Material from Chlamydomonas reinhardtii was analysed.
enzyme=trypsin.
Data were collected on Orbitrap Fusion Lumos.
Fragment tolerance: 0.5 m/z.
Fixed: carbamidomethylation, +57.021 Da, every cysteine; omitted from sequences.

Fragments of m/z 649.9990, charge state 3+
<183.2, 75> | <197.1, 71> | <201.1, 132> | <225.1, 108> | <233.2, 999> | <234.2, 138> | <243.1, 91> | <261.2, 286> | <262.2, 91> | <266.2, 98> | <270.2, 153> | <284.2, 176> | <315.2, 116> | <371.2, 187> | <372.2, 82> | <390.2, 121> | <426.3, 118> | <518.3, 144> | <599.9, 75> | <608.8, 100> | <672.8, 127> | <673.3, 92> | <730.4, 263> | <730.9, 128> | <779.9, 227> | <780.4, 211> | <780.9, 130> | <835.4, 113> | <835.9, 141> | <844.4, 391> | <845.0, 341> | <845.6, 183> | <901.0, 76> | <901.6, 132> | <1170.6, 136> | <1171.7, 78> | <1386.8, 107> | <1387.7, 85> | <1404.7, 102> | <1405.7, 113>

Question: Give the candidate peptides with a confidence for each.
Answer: FLEVDEEAERLVFSHK
Estimated confidence: very strong

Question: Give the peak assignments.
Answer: y2+ 284.2, y3+ 371.2, y4+ 518.3, y6+ 730.4, y11++ 672.8, y13++ 779.9, y14++ 844.4, y15++ 901.0, b2+ 261.2, b3+ 390.2, b15++ 901.6, y2-H2O+ 266.2, y14-H2O++ 835.4, b2-H2O+ 243.1, a2+ 233.2

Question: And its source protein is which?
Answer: Ribosomal protein S1 homologue (S1, Q70DX8), residues 280 to 295.

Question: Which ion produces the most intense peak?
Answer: The ion observed at m/z 233.2 is a2+. It represents the first 2 residues (FL), charge 1+, minus CO.